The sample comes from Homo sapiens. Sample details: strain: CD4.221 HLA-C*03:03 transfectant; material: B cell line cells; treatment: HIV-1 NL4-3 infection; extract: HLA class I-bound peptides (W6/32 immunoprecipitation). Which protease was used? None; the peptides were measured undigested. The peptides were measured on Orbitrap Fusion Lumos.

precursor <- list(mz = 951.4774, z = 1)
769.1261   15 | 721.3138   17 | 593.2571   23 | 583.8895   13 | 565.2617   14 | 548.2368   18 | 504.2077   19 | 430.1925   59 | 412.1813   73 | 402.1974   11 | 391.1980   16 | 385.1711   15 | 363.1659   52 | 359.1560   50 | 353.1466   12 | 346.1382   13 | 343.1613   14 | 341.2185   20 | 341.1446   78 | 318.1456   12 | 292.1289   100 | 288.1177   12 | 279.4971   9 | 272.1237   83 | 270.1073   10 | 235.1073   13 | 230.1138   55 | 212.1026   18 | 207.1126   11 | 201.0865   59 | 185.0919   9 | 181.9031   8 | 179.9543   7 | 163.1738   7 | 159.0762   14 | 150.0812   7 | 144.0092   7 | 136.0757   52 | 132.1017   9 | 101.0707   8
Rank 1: SAAEAYQVL, high, 99%
Chemical formula: C42H66N10O15; Theoretical neutral mass: 950.4709 Da; Bonds covered: 7 of 8; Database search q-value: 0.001; Protein match: Kinesin-like protein KIF15 (KIF15, Q9NS87); Position in protein: 207-215; Species: Homo sapiens
Labelled peaks: 101.0707 imm(Q), 132.1017 y(1), 136.0757 imm(Y), 159.0762 b(2), 201.0865 int. AE, 207.1126 int. AY-CO, 230.1138 b(3), 235.1073 int. AY, 272.1237 int. AAE, 292.1289 int. YQ, 341.1446 b(4)-H2O, 341.2185 y(3)-H2O, 343.1613 int. AAEA, 359.1560 b(4), 363.1659 int. AYQ, 391.1980 int. YQV, 402.1974 a(5), 412.1813 b(5)-H2O, 430.1925 b(5), 565.2617 a(6), 593.2571 b(6), 721.3138 b(7)